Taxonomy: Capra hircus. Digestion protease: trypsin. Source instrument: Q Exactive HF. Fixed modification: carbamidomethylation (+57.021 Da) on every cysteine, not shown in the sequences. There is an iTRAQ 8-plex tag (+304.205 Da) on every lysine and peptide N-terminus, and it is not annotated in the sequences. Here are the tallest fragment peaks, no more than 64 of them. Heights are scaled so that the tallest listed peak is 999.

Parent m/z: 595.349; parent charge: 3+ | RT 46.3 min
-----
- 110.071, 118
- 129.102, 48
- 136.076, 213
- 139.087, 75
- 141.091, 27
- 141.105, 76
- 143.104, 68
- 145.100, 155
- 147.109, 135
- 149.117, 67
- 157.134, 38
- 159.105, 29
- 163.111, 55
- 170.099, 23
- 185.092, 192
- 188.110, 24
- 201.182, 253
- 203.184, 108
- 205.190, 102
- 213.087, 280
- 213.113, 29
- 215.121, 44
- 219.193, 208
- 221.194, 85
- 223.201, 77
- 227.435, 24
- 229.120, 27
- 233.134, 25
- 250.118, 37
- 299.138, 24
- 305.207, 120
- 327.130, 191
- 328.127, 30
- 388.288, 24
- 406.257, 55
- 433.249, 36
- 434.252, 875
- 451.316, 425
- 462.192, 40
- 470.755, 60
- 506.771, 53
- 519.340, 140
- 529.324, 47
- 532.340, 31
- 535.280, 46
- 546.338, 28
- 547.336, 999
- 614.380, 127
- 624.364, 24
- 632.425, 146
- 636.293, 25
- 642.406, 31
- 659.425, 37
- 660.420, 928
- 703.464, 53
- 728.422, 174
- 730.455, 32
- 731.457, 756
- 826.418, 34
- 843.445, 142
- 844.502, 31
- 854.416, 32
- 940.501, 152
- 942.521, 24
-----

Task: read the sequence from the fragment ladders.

The precursor ion (m/z 595.349, charge 3+) has a neutral mass of 1783.025 Da.

Take water plus a proton (19.018) as the start and read the y series from the C-terminus:
y1 451.316: +432.298 = K(+304.21)
y2 614.380: +163.064 = Y
y3 728.422: +114.042 = N
y4 843.445: +115.023 = D
y5 940.501: +97.056 = P
Remainder from the last y ion to MH+: 843.53 = residues not identified by this step

Stepping through the b ions from the N-terminus, beginning from a proton (1.007):
b1 434.252: +433.245 = E with the terminal +304.21
b2 547.336: +113.084 = L/I
b3 660.420: +113.084 = L/I
b4 731.457: +71.037 = A

From b 731.457, y 940.501 and the neutral mass: 113.08 = L/I

The peptide matched here is ELLAIPDNYK; its mass is calculated as 1783.034 Da. Note that the steps do not separate L from I.

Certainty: 99%
Assignments:
  136.08 imm(Y)
  185.09 int. PD-CO
  213.09 int. PD
  327.13 int. PDN
  406.26 a1
  434.25 b1
  451.32 y1
  470.76 y5^2
  519.34 a2
  529.32 b2-H2O
  547.34 b2
  614.38 y2
  632.43 a3
  642.41 b3-H2O
  660.42 b3
  703.46 a4
  728.42 y3
  731.46 b4
  826.42 y4-NH3
  843.45 y4
  940.50 y5